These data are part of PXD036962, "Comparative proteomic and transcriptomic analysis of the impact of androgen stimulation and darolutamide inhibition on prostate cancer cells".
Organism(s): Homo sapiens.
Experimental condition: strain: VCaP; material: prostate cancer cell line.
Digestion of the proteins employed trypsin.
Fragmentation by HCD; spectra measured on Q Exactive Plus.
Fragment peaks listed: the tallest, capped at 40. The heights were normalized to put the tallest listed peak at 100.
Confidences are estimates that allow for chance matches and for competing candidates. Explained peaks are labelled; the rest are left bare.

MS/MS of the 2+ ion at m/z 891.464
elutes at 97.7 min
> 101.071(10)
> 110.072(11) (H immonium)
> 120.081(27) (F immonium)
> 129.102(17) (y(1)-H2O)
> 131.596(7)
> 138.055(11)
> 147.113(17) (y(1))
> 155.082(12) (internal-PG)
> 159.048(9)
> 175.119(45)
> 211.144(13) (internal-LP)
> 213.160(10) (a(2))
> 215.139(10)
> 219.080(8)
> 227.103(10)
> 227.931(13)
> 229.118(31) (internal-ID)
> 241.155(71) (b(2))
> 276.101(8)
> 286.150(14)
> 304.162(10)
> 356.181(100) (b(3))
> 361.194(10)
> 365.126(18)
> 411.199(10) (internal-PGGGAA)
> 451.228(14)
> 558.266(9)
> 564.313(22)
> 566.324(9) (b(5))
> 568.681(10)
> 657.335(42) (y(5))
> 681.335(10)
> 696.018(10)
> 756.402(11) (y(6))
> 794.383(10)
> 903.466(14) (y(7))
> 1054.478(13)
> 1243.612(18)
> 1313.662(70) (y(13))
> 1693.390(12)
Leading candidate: (+27.99)-VIDLPGGGAAFVMEHLK (80%)
Observed mass: 1780.913 Da